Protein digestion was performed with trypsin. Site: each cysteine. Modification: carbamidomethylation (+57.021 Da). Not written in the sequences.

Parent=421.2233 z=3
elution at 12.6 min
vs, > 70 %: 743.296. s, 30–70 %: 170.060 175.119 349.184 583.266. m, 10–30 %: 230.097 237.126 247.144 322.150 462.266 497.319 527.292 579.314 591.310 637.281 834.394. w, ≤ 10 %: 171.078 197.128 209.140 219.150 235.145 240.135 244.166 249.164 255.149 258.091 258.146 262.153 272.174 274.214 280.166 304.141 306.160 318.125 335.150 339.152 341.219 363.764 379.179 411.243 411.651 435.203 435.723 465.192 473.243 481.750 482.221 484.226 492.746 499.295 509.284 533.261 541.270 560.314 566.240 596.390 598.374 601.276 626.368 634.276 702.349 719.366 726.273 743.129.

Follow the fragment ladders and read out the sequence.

Precursor m/z 421.2233, charge 3+, neutral mass 1260.648 Da.

The y series is read from the C-terminus and starts from water plus a proton (19.018):
y1 175.119: +156.101 = R
y2 262.153: +87.034 = S
y3 349.184: +87.031 = S
y4 462.266: +113.082 = L/I
y5 591.310: +129.044 = E
y6 719.366: +128.056 = Q
y7 834.394: +115.028 = D
From the end of the y ladder to the whole peptide (MH+): 427.26 = residues not identified by this step

Result: <gap 427.26>DQELSSR, incomplete where a mass is shown. L is written for L/I.

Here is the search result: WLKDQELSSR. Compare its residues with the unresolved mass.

WLK weighs 427.258, for the gap of 427.26.
Its calculated mass is 1260.646 Da, and the precursor gives 1260.648.

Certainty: 99%
Labelled peaks:
175.119 y1
262.153 y2
272.174 a2
349.184 y3
411.243 b3-NH3
462.266 y4
473.243 y8-NH3 2+
481.750 y8 2+
591.310 y5
702.349 y6-NH3
719.366 y6
834.394 y7